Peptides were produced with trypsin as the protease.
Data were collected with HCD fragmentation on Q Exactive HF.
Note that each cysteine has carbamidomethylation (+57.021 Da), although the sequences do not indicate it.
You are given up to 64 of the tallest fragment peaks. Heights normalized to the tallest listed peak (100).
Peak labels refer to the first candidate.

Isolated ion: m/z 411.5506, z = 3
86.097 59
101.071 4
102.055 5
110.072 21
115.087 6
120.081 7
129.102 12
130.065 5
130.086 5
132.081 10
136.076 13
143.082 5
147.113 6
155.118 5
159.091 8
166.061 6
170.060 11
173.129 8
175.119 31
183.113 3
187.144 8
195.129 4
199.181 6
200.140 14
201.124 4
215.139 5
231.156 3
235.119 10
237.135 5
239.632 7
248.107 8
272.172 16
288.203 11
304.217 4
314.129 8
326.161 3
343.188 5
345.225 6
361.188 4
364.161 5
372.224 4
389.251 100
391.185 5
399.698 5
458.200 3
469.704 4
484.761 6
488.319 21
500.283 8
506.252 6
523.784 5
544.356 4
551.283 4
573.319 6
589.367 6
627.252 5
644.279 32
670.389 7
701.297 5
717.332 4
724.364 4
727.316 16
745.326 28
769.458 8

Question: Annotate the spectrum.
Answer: 175.119 y1 +R, 288.203 y2 +I, 389.251 y3 +T, 195.129 y3++, 488.319 y4 +V, 589.367 y5 +T, 523.784 y9++, 343.188 b2 +WR, 644.279 b5 +EGD, 745.326 b6 +T, 372.224 y3-NH3, 326.161 b2-NH3, 627.252 b5-NH3, 314.129 b5-NH3++, 727.316 b6-H2O, 364.161 b6-H2O++, 717.332 a6, 173.129 internal-TV-CO, 183.113 internal-TV-H2O, 187.144 internal-TI-CO, 201.124 internal-TV, 215.139 internal-TI, 458.200 internal-REGD, 86.097 immonium L/I, 102.055 immonium E, 159.091 immonium W

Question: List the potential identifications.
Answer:
  WREGDTVTIR - 0.99

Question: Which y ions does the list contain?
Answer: y1, y2, y3, y4, y5 and y9.

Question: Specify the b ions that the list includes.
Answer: b2, b5 and b6.

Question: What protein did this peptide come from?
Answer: Copper resistance protein A, multi-copper oxidase (copA, Q0JZ57), residues 99 to 108.

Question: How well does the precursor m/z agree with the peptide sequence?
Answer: The error is -0.8 ppm, given a calculated m/z of 411.5509.